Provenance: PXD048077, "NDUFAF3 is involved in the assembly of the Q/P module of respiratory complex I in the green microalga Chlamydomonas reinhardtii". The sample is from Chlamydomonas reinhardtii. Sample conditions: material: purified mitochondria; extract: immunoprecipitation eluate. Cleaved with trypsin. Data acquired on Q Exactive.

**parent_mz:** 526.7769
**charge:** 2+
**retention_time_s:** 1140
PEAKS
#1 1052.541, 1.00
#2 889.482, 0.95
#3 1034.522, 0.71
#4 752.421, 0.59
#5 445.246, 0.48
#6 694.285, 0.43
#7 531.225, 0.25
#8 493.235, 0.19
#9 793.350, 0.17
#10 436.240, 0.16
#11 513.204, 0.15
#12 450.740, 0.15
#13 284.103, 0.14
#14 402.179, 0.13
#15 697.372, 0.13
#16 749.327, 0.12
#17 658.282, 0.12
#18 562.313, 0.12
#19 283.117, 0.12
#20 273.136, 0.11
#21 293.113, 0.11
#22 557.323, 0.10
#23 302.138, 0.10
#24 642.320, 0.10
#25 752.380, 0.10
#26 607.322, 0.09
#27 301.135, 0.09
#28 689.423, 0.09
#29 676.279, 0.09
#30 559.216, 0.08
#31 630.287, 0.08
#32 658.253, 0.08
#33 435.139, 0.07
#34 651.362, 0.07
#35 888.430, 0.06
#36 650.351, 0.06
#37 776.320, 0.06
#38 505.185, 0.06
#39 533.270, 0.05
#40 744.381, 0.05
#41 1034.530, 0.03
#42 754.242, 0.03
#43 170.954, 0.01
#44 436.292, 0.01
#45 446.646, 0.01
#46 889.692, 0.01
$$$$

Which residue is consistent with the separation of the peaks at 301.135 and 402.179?
Here the gap is 101.044, a match for threonine (T) with its residue mass of 101.048.

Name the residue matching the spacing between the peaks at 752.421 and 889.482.
The spacing of 137.061 matches histidine (H), whose residue mass is 137.059.

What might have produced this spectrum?
1. YHTYEVLK (0.99)

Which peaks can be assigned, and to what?
parent 1052.541
y7 889.482
y6 752.421
y7++ 445.246
b5 694.285
int HTYE 531.225
int TYEV 493.235
b6 793.350
y7-H2O++ 436.240
b3 402.179
b2-H2O 283.117
a2 273.136
int YE 293.113
b2 301.135
b5-H2O 676.279
y5 651.362
b7-H2O 888.430

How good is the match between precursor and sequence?
Error +5.1 ppm vs. calculated m/z 526.7742.

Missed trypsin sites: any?
No, none.

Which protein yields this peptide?
sulfate adenylyltransferase (CHLRE_02g107450v5, A8I3V3), residues 277 to 284.